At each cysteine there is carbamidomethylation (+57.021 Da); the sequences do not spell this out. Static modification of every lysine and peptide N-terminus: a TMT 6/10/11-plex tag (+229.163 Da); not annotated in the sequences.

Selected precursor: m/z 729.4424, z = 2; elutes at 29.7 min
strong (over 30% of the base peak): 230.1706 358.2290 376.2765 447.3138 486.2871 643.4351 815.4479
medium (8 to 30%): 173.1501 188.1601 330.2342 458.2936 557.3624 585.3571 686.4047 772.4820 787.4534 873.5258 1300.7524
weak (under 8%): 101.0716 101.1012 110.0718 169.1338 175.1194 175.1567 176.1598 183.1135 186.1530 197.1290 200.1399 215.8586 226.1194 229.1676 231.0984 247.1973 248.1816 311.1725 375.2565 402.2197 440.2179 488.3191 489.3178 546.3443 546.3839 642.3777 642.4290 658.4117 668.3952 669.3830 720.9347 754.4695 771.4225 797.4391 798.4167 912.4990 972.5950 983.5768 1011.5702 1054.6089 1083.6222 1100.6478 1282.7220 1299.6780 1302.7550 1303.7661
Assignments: y1 376.28, y2 447.31, y3 546.38, y4 643.44, y5 772.48, y6 873.53, y7 972.60, y8 1100.65, b1 358.23, b2 486.29, b3 585.36, b4 686.40, b5 815.45, b6 912.50, b7 1011.57, y5-H2O 754.47, y8-NH3 1083.62, b4-H2O 668.40, b4-NH3 669.38, b5-H2O 797.44, b5-NH3 798.42, a1 330.23, a2 458.29, a3 557.36, a4 658.41, a5 787.45, a7 983.58, prec-NH3 2+ 720.93, int(PV-CO) 169.13, int(PV) 197.13, int(TE) 231.10, Imm-Q 101.07, tag ion 230.17
Top candidate: QQVTEPVAK
Confidence: almost certain, 99%
Calculated monoisotopic mass: 1456.8655 Da
Mass error: +3.2 ppm
Taxon: Mus musculus
Order not shown by the fragments: none

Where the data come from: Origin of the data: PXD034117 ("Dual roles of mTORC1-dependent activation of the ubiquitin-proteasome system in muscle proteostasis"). Derived from Mus musculus. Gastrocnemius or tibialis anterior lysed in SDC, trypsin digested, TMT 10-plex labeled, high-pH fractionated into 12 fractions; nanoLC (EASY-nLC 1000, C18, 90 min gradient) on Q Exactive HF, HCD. Sample conditions: material: skeletal muscle. For digestion, trypsin was used. Instrument: Q Exactive HF.